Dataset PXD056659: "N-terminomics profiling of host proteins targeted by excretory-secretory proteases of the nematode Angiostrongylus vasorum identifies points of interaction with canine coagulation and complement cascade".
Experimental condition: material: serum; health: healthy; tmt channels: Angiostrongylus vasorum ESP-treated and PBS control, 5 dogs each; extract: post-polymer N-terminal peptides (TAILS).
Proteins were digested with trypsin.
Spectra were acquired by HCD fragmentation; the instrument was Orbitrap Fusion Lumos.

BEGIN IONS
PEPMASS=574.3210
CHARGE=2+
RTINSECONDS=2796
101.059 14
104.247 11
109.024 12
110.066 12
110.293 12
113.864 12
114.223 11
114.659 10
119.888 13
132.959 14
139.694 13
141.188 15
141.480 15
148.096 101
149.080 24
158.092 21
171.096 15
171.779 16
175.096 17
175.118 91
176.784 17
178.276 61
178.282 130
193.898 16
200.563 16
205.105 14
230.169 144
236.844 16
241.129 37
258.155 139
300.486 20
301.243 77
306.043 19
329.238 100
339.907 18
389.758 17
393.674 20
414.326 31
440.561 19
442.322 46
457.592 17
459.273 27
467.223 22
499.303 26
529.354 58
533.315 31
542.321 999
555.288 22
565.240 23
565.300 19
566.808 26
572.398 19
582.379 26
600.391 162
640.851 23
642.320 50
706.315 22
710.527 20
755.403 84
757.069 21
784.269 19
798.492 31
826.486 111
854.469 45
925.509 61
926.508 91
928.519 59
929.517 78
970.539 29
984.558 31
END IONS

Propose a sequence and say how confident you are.
(tmt)-VISAPEM(ox)R [confident]

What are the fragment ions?
- y1 +R, 175.118
- y6, 706.315
- b1 +(tmt)-V, 329.238
- b2 +I, 442.322
- b3 +S, 529.354
- b4 +A, 600.391
- b6 +PE, 826.486
- y1-NH3, 158.092
- y2-CH4SO, 258.155
- y5-CH4SO, 555.288
- y6-CH4SO, 642.320
- y7-CH4SO, 755.403
- b4-H2O, 582.379
- a1, 301.243
- a2, 414.326
- a4, 572.398
- a6, 798.492
- precursor-CH4SO++, 542.321
- tag ion, 230.169

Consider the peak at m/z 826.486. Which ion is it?
mz=826.486; ion=b6; description=the first 6 residues (VISAPE), charge 1+

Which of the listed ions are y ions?
y1 and y6.

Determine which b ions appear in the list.
b1, b2, b3, b4 and b6.

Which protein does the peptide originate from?
Insulin like growth factor binding protein 5 (IGFBP5, A0A8C0P225, Canis lupus), residues 192 to 199.